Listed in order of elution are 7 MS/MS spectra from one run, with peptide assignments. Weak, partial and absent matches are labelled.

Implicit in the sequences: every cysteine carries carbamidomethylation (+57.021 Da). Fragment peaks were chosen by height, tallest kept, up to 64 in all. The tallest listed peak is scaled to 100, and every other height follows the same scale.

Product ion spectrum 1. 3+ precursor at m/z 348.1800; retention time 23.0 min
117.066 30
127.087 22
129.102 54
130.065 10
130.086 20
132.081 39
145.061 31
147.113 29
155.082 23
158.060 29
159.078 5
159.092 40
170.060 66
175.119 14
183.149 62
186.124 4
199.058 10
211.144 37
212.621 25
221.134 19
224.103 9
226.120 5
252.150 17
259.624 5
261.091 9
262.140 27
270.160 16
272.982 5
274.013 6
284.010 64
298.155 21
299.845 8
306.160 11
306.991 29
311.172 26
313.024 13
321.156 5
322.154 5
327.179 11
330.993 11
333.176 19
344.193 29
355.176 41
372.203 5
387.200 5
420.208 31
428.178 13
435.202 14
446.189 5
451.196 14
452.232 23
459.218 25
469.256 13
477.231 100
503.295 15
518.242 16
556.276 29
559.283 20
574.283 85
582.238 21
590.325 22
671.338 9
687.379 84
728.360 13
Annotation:
  129.102 y1-H2O
  130.086 y1-NH3
  147.113 y1
  159.092 Imm-W
  262.140 y2
  298.155 b2-NH3
  333.176 y3
  355.176 b3-NH3
  372.203 b3
  420.208 y4
  428.178 PGSAD internal
  452.232 b4-NH3
  459.218 y5-H2O
  469.256 b4
  477.231 y5
  556.276 y6-H2O
  574.283 y6
  671.338 y7
  728.360 y8
Likeliest peptide: WKGPPGSADK
Probability correct: 0.90
Mass error: -5.9 ppm
Species: Homo sapiens
Measured neutral mass: 1041.518 Da

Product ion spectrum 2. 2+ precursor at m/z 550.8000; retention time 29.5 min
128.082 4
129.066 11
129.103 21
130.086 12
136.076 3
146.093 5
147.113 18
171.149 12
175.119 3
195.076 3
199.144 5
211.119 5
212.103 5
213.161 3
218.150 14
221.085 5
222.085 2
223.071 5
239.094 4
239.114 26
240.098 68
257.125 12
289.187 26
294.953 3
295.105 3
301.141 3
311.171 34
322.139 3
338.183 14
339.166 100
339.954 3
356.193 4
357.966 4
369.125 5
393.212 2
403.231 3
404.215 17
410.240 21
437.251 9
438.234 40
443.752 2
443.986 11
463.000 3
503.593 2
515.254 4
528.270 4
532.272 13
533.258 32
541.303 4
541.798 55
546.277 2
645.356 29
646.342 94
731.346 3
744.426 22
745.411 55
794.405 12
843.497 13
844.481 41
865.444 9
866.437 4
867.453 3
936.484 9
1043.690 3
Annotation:
  129.103 y1-H2O
  130.086 y1-NH3
  147.113 y1
  171.149 VV-CO internal
  199.144 VV internal
  213.161 VL internal
  218.150 y2
  239.114 b2-H2O
  240.098 b2-NH3
  257.125 b2
  289.187 y3
  338.183 b3-H2O
  339.166 b3-NH3
  356.193 b3
  404.215 y4
  437.251 b4-H2O
  438.234 b4-NH3
  533.258 y5
  541.798 precursor-H2O 2+
  646.342 y6
  745.411 y7
  794.405 b7-H2O
  844.481 y8
  865.444 b8-H2O
  936.484 b9-H2O
Likeliest peptide: QQVVLEN[Deamidated]AAK
Probability correct: 0.99
Mass error: -1.7 ppm
Species: Homo sapiens
Measured neutral mass: 1099.585 Da

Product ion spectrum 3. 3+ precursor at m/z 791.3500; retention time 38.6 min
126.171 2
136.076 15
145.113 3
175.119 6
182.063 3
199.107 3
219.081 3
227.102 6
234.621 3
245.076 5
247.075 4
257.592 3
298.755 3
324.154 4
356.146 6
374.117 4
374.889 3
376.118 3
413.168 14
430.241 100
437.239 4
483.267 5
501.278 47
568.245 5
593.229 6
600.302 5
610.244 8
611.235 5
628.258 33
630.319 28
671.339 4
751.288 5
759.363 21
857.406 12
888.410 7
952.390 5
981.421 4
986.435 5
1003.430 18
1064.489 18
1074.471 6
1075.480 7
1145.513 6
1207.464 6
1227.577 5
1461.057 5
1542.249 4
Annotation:
  136.076 Imm-Y
  175.119 y1
  199.107 PE-CO internal
  227.102 PE internal
  245.076 DE internal
  324.154 PPQ[Deamidated] internal
  356.146 PEE internal
  374.117 DEE internal
  413.168 b4
  430.241 y4
  437.239 PPQ[Deamidated]L internal
  483.267 y5-H2O
  501.278 y5
  600.302 PPQ[Deamidated]LY internal
  610.244 b6-H2O
  611.235 b6-NH3
  628.258 b6
  630.319 y6
  671.339 PPQ[Deamidated]LYA internal
  759.363 y7
  888.410 y8
  1003.430 y9
  1064.489 b10
  1074.471 y10
  1075.480 y10 isotope
  1145.513 y11
Likeliest peptide: GPEESQPPQ[Deamidated]LYAADEEEAPGTR
Probability correct: 0.85
Mass error: -7.2 ppm
Species: Homo sapiens
Measured neutral mass: 2371.028 Da

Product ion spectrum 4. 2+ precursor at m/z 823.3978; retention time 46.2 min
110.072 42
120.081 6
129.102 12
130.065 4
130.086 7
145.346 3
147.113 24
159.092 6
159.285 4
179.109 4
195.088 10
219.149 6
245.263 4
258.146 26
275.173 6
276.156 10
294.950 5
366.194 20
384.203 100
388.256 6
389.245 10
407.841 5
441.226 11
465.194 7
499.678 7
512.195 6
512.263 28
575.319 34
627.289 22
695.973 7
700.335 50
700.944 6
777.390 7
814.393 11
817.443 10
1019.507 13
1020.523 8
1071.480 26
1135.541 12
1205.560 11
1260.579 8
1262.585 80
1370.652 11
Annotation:
  110.072 Imm-H
  120.081 Imm-F
  129.102 y1-H2O
  130.086 y1-NH3
  147.113 y1
  159.092 Imm-W
  195.088 HG internal
  219.149 a2
  258.146 y2-H2O
  276.156 y2
  366.194 b3-H2O
  384.203 b3
  389.245 y3
  441.226 b4
  512.263 b5
  575.319 y4
  627.289 b6
  700.335 y12 2+
  814.393 precursor-H2O 2+
  817.443 y6
  1019.507 y8
  1071.480 b10
  1205.560 y10
  1262.585 y11
  1370.652 b12
Likeliest peptide: VFHGADSDIEWLQ[Deamidated]K
Probability correct: 0.99
Mass error: +1.6 ppm
Species: Homo sapiens
Measured neutral mass: 1644.781 Da

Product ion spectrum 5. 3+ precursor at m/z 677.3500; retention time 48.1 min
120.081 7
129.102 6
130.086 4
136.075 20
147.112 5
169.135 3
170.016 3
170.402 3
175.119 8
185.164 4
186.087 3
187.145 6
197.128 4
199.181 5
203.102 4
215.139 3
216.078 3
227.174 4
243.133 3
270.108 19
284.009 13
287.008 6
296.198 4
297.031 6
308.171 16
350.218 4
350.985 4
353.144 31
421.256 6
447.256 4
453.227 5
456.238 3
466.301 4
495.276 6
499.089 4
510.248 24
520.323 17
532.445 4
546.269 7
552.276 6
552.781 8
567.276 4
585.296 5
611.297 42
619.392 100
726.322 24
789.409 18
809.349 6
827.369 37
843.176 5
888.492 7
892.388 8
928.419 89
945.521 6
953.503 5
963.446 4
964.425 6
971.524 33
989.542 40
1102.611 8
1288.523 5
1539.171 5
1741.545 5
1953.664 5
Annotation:
  120.081 Imm-F
  169.135 VP-CO internal
  175.119 y1
  187.145 TI-CO internal
  197.128 VP internal
  203.102 TT internal
  215.139 TI internal
  270.108 PGD internal
  296.198 VVP internal
  308.171 b2
  350.218 HLV internal
  421.256 b3
  453.227 y3
  495.276 b9 2+
  510.248 y4
  520.323 b4
  611.297 y5
  619.392 b5
  726.322 y6
  789.409 b15 2+
  827.369 y7
  888.492 b8
  928.419 y8
  971.524 b9-H2O
  989.542 b9
Likeliest peptide: [Acetyl]-KHLVVPGDTITTDTGFMR
Probability correct: 0.95
Lower-ranked matches: K[Acetyl]HLVVPGDTITTDTGFMR (0.05)
The doubt is over which residue is modified.
Mass error: -1.0 ppm
Species: Homo sapiens
Measured neutral mass: 2029.028 Da

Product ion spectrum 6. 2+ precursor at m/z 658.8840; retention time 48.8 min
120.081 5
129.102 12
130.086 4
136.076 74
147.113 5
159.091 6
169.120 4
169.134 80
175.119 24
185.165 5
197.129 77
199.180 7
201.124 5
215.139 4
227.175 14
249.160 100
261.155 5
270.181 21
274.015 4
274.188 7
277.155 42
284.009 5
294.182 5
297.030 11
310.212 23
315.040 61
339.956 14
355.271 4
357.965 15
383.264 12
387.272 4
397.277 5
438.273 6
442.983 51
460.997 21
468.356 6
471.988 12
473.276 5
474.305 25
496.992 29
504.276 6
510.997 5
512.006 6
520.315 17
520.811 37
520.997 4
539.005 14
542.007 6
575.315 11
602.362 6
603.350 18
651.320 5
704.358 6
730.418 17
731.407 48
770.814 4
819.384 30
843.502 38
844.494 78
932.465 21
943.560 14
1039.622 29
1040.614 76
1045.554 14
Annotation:
  136.076 Imm-Y
  169.134 PV-CO internal
  175.119 y1
  197.129 PV internal
  201.124 SL internal
  249.160 a2
  274.188 y2
  277.155 b2
  310.212 PVL internal
  387.272 y3
  438.273 PVLQ internal
  473.276 b4
  474.305 y4
  520.811 y9 2+
  603.350 y5
  731.407 y6
  844.494 y7
  943.560 y8
  1040.614 y9
Likeliest peptide: LYPVLQQ[Deamidated]SLVR
Probability correct: 0.65
Lower-ranked matches: LYPVLQ[Deamidated]QSLVR (0.35)
The doubt is over which residue is modified.
Species: Homo sapiens
Measured neutral mass: 1315.753 Da

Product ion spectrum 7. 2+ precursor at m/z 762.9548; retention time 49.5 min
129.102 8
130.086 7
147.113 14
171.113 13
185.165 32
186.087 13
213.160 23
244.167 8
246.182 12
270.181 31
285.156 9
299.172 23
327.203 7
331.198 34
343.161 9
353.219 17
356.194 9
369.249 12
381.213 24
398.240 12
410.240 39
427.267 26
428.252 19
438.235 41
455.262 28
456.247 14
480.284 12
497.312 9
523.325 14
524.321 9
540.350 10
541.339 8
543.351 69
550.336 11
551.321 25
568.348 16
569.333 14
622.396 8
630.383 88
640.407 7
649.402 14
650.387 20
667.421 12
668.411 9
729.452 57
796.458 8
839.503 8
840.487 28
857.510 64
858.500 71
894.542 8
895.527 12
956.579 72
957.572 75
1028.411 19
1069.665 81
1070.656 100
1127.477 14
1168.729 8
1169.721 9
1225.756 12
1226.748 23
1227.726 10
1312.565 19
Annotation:
  129.102 y1-H2O
  130.086 y1-NH3
  147.113 y1
  171.113 b2
  185.165 VL-CO internal
  186.087 GQ internal
  213.160 VL internal
  246.182 y2
  270.181 GVL internal
  285.156 QGV internal
  299.172 b3
  327.203 VQV internal
  356.194 b4
  369.249 GVLV internal
  398.240 QGVL internal
  427.267 a5
  438.235 b5-NH3
  455.262 b5
  540.350 a6
  543.351 y5
  550.336 b6-H2O
  551.321 b6-NH3
  568.348 b6
  630.383 y6
  649.402 b7-H2O
  650.387 b7-NH3
  667.421 b7
  668.411 y13-H2O 2+
  729.452 y7
  839.503 y8-H2O
  840.487 y8-NH3
  857.510 y8
  894.542 b9
  956.579 y9
  1069.665 y10
  1168.729 y11
  1225.756 y12
Likeliest peptide: LGQGVLVQVSPSLVK picked at isotope +1
Probability correct: 0.70
Lower-ranked matches: LGQGVLVQ[Deamidated]VSPSLVK (0.15)
Species: Homo sapiens
Measured neutral mass: 1523.895 Da (M+1 peak)

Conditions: The sample derives from Homo sapiens. The peptides come from proteins digested with trypsin. Fragmentation = HCD.